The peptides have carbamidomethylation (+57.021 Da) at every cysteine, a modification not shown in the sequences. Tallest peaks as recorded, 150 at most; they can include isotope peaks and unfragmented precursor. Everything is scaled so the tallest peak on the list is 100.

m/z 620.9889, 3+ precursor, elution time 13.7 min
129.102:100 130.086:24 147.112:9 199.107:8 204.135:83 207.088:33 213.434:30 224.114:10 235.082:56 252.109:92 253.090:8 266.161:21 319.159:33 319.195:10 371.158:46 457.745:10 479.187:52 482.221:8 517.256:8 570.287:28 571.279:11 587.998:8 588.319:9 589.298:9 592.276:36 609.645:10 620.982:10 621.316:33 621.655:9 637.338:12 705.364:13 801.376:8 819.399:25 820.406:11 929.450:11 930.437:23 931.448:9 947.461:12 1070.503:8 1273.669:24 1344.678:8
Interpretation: HNHKAPTKQNLLCN(+0.98)GK (prob. 99%)
Chemical formula: C78H129N27O24S; Monoisotopic mass: 1859.9424 Da; Precursor error: +1.3 ppm; Matched intensity: 79%; Cleavages seen: 11 of 15; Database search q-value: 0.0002; Protein: VWFA domain-containing protein (DPMN_143807, A0A9D4JKC9); Species: Dreissena polymorpha; Residues the ladder does not order: H1-N2, H3-K4, P6-K8
Identified fragments:
129.102 → y1-18
130.086 → y1-17
147.112 → y1
199.107 → internal-PT
204.135 → y2
224.114 → a2
235.082 → b2-17
252.109 → b2
266.161 → internal-HK
319.159 → y3
371.158 → b3-18
457.745 → b8^2+
479.187 → y4
517.256 → b4
570.287 → b5-18
571.279 → b5-17
592.276 → y5
637.338 → y11^2+
705.364 → y6
819.399 → y7
820.406 → y7 isotope
930.437 → y8-17
931.448 → y8-17 isotope
947.461 → y8
1273.669 → y11
1344.678 → y12

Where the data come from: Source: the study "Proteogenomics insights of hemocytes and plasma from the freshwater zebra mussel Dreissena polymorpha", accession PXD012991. The material is from Dreissena polymorpha. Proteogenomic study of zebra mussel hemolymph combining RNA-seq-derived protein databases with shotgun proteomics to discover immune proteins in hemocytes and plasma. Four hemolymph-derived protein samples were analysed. The protein sample was treated with trypsin for digestion. MS used: Q Exactive.